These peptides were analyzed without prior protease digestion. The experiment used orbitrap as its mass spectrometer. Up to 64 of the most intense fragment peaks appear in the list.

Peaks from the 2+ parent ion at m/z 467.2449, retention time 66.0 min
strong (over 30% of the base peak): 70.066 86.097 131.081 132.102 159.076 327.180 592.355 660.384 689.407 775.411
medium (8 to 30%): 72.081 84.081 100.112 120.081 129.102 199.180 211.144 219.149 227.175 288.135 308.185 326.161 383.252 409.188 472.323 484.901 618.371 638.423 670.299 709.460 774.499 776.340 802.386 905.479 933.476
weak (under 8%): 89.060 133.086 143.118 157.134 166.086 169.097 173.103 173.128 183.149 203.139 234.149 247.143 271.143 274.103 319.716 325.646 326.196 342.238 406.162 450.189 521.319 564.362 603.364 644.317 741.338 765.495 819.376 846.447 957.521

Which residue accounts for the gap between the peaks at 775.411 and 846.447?
The peaks are 71.036 apart, matching alanine (A) with residue mass 71.037.

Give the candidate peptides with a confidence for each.
SADGMRLAL (99%)

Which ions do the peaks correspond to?
Imm-L/I = 86.097, a(2) = 131.081, y(1) = 132.102, b(2) = 159.076, y(2) = 203.139, b(3) = 274.103, y(4) = 472.323, y(5) = 603.364, y(6) = 660.384, y(7) = 775.411, b(8) = 802.386, y(8) = 846.447, precursor = 933.476

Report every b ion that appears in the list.
b2, b3 and b8.